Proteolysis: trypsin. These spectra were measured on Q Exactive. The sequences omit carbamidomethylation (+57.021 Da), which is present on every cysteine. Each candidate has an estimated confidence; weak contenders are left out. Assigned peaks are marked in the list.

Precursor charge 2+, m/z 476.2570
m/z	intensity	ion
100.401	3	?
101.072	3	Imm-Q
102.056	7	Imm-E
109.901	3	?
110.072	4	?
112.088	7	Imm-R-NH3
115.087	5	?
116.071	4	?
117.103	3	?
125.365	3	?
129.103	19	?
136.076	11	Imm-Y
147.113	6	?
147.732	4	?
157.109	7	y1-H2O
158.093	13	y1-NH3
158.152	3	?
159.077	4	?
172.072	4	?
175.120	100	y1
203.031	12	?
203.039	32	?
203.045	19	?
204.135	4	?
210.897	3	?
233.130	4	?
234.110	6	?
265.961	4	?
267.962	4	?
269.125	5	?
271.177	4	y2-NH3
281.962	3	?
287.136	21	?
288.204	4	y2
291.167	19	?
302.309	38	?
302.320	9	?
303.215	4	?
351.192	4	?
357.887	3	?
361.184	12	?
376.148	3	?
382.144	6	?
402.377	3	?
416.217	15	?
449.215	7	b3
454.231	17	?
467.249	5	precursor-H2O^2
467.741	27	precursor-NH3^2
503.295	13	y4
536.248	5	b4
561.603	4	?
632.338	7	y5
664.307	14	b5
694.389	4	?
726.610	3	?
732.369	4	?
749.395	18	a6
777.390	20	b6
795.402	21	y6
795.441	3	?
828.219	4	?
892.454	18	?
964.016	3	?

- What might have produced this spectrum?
  RYESQLR, probability 99%

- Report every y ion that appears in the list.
  y1, y2, y4, y5 and y6.

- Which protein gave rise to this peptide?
  Prefoldin subunit 6 (PFDN6, Q17Q89), residues 89 to 95.

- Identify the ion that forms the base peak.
  m/z: 175.120 | Ion: y1 | Description: the last residue (R), charge 1+